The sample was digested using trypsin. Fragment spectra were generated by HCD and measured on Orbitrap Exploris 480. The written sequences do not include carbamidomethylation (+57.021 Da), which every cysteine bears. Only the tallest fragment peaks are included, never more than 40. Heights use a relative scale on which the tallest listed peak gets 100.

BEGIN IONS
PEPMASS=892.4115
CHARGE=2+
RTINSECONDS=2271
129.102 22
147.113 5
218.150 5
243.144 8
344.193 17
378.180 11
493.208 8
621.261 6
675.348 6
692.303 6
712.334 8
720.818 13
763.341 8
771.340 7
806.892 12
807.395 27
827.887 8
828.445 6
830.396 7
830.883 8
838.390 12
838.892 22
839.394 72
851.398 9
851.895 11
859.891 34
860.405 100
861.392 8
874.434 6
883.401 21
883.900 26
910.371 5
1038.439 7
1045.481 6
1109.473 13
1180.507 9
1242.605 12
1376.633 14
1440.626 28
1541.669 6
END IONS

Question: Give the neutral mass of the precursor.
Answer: Take the m/z, subtract 1.00728, multiply what remains by 2, and you get 1782.808 Da.

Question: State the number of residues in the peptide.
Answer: Residues: 16.

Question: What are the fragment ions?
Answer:
129.102	y1-18
147.113	y1
218.150	y2
243.144	b2
344.193	b3
378.180	y3
493.208	y4
621.261	y5
675.348	b6
692.303	y6
720.818	y13(2+)
763.341	y7
771.340	y14(2+)
860.405	prec-64(2+)
874.434	b8
883.401	prec-18(2+)
883.900	prec-17(2+)
910.371	y8
1038.439	y9
1109.473	y10
1180.507	y11
1376.633	y13-64
1440.626	y13
1541.669	y14

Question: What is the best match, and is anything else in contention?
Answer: KNTPYAAQM[+15.9949]AAQDCAK
Chance of being right: 0.99
Close rivals: -

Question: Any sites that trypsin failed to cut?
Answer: No cut occurred after K1, so the count is 1.

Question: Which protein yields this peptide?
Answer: Small ribosomal subunit protein uS11 (rpsK, Q8A4A0, Bacteroides thetaiotaomicron), residues 57 to 72; it is shared, with other genes numbering 3.